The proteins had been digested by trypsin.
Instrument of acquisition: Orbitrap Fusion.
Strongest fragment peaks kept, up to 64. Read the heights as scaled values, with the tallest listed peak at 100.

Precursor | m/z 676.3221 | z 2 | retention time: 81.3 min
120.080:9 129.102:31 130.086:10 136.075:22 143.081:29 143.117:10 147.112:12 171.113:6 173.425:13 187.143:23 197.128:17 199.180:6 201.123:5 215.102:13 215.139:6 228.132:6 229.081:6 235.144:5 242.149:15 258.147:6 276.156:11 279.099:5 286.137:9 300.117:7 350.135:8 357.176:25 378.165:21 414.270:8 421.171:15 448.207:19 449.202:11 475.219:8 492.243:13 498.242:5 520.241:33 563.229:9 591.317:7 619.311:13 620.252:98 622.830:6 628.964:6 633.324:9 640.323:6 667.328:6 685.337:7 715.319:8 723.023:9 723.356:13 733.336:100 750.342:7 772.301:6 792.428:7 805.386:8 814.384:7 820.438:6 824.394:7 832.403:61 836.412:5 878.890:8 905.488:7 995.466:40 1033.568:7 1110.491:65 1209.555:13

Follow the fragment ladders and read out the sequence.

Neutral precursor mass: 1350.630 Da, from m/z 676.3221 at charge 2+.

y-ion series, C-terminus onward, starting at 19.018 (water plus a proton):
y1 147.112: +128.094 = K
y2 276.156: +129.044 = E
y4 448.207: +172.051 = possibly D + G
y5 563.229: +115.022 = D
y6 620.252: +57.023 = G
y7 733.336: +113.084 = L/I
y8 832.403: +99.067 = V
y9 995.466: +163.063 = Y
y10 1110.491: +115.025 = D
y11 1209.555: +99.064 = V
Mass difference, last y ion to MH+: 142.08 = maybe A + A

b series, N-terminal end first, starting from the mass of a proton (1.007):
b2 143.081: +142.074 = maybe A + A
b3 242.149: +99.068 = V
b4 357.176: +115.027 = D
b5 520.241: +163.065 = Y
b6 619.311: +99.070 = V

Result: [gap 142.074]VDYVLGD[gap 172.051]EK, incomplete where a mass is shown. L is written for L/I.

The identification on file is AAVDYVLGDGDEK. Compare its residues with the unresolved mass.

142.074 Da is AA, whose residues add up to 142.074.
172.051 Da is GD, whose residues add up to 172.048.
Whole peptide: calculated 1350.630 Da, measured 1350.630.

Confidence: 0.99
Fragment ions: 129.102 -> y1-H2O | 130.086 -> y1-NH3 | 136.075 -> immonium Y | 143.081 -> b2 | 143.117 -> internal AV-CO | 147.112 -> y1 | 171.113 -> internal AV | 215.102 -> internal VD | 242.149 -> b3 | 258.147 -> y2-H2O | 276.156 -> y2 | 279.099 -> internal DY | 286.137 -> internal AVD | 357.176 -> b4 | 378.165 -> internal VDY | 448.207 -> y4 | 449.202 -> internal AVDY | 492.243 -> a5 | 498.242 -> y9²⁺ | 520.241 -> b5 | 563.229 -> y5 | 619.311 -> b6 | 620.252 -> y6 | 715.319 -> y7-H2O | 733.336 -> y7 | 814.384 -> y8-H2O | 832.403 -> y8 | 995.466 -> y9 | 1110.491 -> y10 | 1209.555 -> y11